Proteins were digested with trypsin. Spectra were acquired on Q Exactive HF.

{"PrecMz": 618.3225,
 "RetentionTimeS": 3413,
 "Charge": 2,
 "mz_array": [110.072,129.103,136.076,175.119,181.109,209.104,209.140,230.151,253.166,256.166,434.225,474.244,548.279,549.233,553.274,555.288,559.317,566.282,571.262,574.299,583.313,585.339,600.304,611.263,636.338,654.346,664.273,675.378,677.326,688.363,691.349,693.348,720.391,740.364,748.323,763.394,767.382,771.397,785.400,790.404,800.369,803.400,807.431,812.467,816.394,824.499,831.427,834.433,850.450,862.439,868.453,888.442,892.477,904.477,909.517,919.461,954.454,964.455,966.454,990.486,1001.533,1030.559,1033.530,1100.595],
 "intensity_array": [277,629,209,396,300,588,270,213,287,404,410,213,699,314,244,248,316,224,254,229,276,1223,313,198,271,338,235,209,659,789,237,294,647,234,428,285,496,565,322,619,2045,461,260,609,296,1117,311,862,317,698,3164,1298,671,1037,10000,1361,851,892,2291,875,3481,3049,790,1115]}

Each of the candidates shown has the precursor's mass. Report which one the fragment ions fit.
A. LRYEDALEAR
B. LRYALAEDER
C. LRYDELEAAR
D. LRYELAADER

The peptide is LRYDELEAAR (C). The counts of b and y ions that match are 6 for A, 3 for B, 10 for C and 4 for D.

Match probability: 99%
Ion assignments: 136.076: Imm-Y | 175.119: y1 | 253.166: b2-NH3 | 548.279: b4 | 553.274: y9-NH3^2 | 559.317: y5 | 677.326: b5 | 688.363: y6 | 790.404: b6 | 803.400: y7 | 919.461: b7 | 966.454: y8 | 990.486: b8